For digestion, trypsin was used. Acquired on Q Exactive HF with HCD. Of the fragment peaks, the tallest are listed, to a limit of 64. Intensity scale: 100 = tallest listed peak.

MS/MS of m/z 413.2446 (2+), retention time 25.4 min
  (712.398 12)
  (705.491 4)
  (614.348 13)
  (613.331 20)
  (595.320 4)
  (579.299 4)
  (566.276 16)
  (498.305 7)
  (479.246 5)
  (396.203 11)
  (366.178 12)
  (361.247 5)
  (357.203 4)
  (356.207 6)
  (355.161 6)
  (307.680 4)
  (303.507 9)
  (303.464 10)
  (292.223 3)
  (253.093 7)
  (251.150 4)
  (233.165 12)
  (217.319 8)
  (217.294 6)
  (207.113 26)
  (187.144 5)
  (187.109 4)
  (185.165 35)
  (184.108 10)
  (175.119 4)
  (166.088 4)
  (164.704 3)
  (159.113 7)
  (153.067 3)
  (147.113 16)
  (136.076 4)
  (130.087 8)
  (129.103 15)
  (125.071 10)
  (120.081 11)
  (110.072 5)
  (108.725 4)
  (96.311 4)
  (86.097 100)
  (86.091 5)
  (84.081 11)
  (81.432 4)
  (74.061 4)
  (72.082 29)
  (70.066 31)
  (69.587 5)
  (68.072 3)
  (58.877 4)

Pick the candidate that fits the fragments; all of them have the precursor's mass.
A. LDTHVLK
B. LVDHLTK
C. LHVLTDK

Chosen: B (LVDHLTK).

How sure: confident, 99%
Fragment annotation: 72.082 [immonium V], 74.061 [immonium T], 84.081 [immonium K-NH3], 86.097 [immonium L/I], 110.072 [immonium H], 129.103 [y1-H2O], 130.087 [y1-NH3], 147.113 [y1], 185.165 [a2], 251.150 [internal-HL], 253.093 [internal-DH], 361.247 [y3], 366.178 [internal-DHL], 498.305 [y4], 595.320 [y5-H2O], 613.331 [y5], 712.398 [y6]